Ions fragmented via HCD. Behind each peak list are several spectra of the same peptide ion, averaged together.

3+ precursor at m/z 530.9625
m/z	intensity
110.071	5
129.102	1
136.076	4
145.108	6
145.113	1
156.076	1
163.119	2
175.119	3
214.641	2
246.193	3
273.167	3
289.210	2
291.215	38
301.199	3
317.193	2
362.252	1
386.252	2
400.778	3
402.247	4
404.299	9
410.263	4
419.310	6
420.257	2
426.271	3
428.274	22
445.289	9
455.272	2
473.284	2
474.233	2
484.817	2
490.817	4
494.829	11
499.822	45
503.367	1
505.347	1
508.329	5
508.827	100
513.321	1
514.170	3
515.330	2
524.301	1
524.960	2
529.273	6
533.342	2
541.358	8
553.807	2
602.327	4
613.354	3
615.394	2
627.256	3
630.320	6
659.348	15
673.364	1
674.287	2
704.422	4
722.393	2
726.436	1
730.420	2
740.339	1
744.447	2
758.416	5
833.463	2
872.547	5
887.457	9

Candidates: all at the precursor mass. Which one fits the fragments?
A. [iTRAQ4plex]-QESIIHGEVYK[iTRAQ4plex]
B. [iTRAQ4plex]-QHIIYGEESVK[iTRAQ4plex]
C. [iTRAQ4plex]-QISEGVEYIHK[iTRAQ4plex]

C
The number of matched b and y ions is 3 for A, 2 for B and 13 for C.

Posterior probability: 99%
Ions assigned: 110.071 -> imm. H | 136.076 -> imm. Y | 145.108 -> tag ion | 214.641 -> y2 2+ | 273.167 -> b1 | 291.215 -> y1 | 386.252 -> b2 | 410.263 -> y2-H2O | 428.274 -> y2 | 445.289 -> a3 | 455.272 -> b3-H2O | 473.284 -> b3 | 524.960 -> parent-H2O 3+ | 541.358 -> y3 | 602.327 -> b4 | 659.348 -> b5 | 704.422 -> y4 | 730.420 -> a6 | 758.416 -> b6 | 833.463 -> y5 | 887.457 -> b7